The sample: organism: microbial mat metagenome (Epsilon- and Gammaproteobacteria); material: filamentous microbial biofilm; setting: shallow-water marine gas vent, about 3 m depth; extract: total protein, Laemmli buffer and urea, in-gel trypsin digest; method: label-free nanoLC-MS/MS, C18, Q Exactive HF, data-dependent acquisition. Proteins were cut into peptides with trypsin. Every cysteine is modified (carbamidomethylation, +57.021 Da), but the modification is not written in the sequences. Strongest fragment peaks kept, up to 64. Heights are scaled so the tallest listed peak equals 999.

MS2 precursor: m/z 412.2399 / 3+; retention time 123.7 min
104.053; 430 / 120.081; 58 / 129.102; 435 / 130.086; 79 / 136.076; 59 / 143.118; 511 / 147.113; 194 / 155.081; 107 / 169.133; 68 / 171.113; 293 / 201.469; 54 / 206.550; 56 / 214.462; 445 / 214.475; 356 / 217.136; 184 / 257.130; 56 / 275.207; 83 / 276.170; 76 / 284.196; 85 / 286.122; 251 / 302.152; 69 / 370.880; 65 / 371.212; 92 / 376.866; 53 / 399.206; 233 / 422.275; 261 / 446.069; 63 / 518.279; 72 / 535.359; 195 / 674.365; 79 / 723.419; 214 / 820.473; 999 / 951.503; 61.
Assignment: IGIMPGMIFKK (very strong)
PTMs: none; Elemental formula: C58H99N13O12S2; Matched intensity: 73%; Cleavages seen: 8 of 10; Observed mass: 1233.698 Da
Annotation:
820.473 → y7+
143.118 → a2+
129.102 → y1-H2O+
104.053 → imm(M)
171.113 → b2+
422.275 → y3+
286.122 → internal-MPG
399.206 → internal-GIMP
723.419 → y6+
535.359 → y4+
147.113 → y1+
155.081 → internal-PG
284.196 → b3+
275.207 → y2+
130.086 → y1-NH3+
674.365 → internal-PGMIFK
276.170 → internal-FK
302.152 → internal-GIM
120.081 → imm(F)